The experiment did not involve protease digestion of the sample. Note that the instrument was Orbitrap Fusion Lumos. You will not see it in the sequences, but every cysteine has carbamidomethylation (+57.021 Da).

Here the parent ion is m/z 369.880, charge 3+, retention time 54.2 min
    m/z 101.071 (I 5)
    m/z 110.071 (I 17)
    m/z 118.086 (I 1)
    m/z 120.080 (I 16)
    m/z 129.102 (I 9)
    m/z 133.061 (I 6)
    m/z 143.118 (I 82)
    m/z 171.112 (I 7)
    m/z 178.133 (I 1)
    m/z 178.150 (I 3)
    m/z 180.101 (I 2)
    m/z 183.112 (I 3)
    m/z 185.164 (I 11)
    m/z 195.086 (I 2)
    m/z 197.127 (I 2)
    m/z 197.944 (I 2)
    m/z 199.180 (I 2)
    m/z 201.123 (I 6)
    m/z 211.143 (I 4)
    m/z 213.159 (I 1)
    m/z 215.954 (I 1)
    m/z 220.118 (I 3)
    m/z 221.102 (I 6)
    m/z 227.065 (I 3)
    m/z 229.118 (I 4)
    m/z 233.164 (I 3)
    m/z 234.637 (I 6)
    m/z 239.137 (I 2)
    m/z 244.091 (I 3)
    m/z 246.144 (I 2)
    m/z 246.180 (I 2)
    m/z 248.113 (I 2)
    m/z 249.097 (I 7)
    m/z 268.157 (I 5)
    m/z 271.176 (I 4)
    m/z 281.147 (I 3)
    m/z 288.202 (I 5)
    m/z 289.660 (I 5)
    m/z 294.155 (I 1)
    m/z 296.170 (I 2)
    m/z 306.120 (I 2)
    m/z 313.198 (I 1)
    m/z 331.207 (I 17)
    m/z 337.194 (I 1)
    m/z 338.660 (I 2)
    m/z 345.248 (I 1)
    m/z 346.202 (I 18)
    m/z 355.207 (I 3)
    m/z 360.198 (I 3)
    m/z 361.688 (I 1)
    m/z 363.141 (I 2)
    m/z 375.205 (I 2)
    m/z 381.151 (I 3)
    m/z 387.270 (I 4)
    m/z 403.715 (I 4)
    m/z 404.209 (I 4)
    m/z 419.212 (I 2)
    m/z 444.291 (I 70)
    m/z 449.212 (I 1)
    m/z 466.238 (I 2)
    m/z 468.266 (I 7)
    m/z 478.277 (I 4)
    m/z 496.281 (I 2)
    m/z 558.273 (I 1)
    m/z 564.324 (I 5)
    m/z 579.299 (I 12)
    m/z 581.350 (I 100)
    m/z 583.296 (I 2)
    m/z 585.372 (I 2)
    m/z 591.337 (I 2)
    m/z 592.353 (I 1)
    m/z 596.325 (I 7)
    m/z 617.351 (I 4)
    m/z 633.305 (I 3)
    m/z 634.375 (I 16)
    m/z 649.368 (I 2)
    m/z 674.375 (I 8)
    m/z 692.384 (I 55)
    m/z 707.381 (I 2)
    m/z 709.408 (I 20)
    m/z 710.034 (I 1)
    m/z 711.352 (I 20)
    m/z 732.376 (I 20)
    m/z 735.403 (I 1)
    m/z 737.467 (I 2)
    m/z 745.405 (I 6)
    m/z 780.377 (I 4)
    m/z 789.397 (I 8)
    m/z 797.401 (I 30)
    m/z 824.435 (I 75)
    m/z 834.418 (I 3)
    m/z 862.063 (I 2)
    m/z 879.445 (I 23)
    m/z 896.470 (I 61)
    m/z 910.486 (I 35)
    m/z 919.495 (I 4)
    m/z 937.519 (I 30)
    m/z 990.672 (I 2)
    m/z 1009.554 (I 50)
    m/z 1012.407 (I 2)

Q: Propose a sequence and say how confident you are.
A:
* GLLDQHGVRL, high

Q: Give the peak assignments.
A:
288.202 → y2
387.270 → y3
444.291 → y4
581.350 → y5
709.408 → y6
355.207 → y6^2
824.435 → y7
937.519 → y8
171.112 → b2
271.176 → y2-NH3
564.324 → y5-NH3
692.384 → y6-NH3
403.715 → y7-H2O^2
404.209 → y7-NH3^2
143.118 → a2
195.086 → internal HG
201.123 → internal LD-CO
229.118 → internal LD
244.091 → internal DQ
294.155 → internal HGV
313.198 → internal GVR
381.151 → internal DQH
101.071 → imm. Q
110.071 → imm. H

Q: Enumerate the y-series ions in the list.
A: y2, y3, y4, y5, y6, y7 and y8.